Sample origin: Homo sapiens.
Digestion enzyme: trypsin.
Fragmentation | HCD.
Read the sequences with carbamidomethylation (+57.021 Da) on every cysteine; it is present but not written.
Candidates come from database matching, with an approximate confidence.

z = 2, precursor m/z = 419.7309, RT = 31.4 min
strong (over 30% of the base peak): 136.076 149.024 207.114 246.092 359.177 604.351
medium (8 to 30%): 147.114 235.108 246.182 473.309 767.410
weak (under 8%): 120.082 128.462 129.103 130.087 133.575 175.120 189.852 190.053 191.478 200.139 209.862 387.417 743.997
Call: AYMNLVK (confidence 99%)
Precursor error: +6.4 ppm
Matched intensity: 81%
Cleavages seen: 5 of 6
Organism: Homo sapiens
Observed mass: 837.447 Da
Residues the ladder does not order: N4-L5
Fragment assignments:
147.114: y1
246.182: y2
473.309: y4
604.351: y5
767.410: y6
235.108: b2
129.103: y1-H2O
130.087: y1-NH3
207.114: a2
246.092: int(MN)
359.177: int(MNL)
136.076: Imm-Y